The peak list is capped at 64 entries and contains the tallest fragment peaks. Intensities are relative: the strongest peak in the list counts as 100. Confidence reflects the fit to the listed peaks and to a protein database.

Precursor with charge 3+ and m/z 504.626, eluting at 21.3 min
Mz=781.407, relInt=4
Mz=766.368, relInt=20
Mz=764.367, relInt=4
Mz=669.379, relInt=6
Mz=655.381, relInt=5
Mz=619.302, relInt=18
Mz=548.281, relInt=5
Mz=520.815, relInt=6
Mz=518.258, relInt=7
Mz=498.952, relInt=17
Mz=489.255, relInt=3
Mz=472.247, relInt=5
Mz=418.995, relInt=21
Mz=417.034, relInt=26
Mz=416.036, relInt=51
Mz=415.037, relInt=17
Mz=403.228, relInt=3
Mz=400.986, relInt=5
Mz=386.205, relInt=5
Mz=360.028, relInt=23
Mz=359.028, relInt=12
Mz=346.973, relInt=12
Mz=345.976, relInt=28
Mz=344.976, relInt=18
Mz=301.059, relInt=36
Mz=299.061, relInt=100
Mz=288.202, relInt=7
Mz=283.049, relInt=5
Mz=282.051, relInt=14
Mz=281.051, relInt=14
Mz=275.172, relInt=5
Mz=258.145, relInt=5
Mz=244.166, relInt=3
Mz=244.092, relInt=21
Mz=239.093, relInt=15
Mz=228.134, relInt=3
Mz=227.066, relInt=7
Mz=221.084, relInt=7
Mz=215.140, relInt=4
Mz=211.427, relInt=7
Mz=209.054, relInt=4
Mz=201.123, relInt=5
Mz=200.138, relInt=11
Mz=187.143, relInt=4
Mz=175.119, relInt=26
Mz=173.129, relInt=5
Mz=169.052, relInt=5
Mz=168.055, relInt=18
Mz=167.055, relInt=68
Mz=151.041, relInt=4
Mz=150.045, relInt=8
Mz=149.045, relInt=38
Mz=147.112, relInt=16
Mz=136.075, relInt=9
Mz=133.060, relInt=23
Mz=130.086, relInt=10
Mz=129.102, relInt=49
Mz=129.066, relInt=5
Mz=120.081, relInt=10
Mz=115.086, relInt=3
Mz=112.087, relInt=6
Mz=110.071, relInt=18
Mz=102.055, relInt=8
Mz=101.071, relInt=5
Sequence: RTVDREELKPIR (confidence 0.90)
Modified residues: none | Calculated monoisotopic mass: 1510.8580 Da | Explained intensity: 9% | Cleavages seen: 3 of 11 | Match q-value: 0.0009 | Precursor neutral mass: 1510.856 Da | Residues the ladder does not order: R1-D4, R5-P10
Explained peaks:
mz,ion
102.06,E immonium
112.09,R-17 immonium
175.12,y1
288.20,y2
472.25,b4
498.95,precursor-17(3+)
520.82,y8(2+)
669.38,b11(2+)
Probably mixed in: DQFTDQQK, 2+, precursor 505.23. Ions: y1 147.11, b2 244.09, y2 275.17, y3 403.23, y4 518.26, y5 619.30, y6 766.37

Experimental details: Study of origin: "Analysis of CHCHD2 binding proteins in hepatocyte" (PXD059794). The sample derives from Mus musculus. Experimental condition: material: primary hepatocytes; genotype: overexpression of human CHCHD2 (adenovirus); extract: co-immunoprecipitation eluate. Digestion of the proteins employed trypsin. Spectra from Q Exactive HF.